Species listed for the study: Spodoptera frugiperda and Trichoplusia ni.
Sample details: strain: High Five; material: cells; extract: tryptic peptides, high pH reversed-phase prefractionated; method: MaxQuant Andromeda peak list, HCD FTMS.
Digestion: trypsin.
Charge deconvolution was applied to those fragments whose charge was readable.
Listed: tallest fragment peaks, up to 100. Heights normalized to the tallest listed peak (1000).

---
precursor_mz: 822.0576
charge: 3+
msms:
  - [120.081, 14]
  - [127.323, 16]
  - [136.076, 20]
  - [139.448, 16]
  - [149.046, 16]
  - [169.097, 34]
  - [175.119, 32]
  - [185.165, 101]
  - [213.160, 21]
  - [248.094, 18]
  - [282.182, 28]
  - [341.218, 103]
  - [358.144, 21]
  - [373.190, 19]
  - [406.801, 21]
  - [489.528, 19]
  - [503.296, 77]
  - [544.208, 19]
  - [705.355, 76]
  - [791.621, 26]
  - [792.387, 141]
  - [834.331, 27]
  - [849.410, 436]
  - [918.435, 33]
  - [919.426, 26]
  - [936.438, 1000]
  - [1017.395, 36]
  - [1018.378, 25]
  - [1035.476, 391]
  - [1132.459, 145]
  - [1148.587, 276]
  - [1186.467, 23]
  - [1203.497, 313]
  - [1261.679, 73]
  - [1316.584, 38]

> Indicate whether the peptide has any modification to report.
Yes, it is modified: carbamidomethylation on C3 and carbamidomethylation on C4.

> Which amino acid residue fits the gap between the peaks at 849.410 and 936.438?
The residue matching the gap of 87.028 is serine (S), residue mass 87.032.

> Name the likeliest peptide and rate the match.
* VLC[Carbamidomethyl]C[Carbamidomethyl]DWSNPALLVSGSSDNTLR | firm, 99%

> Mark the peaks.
[(175.119, "y1 +R"), (503.296, "y4 +NTL"), (705.355, "y6 +SD"), (792.387, "y7 +S"), (849.410, "y8 +G"), (936.438, "y9 +S"), (1148.587, "y11 +LV"), (1261.679, "y12 +L"), (213.160, "b2 +VL"), (373.190, "b3 +C[Carbamidomethyl]"), (834.331, "b6 +C[Carbamidomethyl]DW"), (1132.459, "b9 +SNP"), (1203.497, "b10 +A"), (1316.584, "b11 +L"), (918.435, "y9-H2O"), (1017.395, "b8-H2O"), (1018.378, "b8-NH3"), (1186.467, "b10-NH3"), (185.165, "a2"), (169.097, "PA internal"), (282.182, "PAL internal")]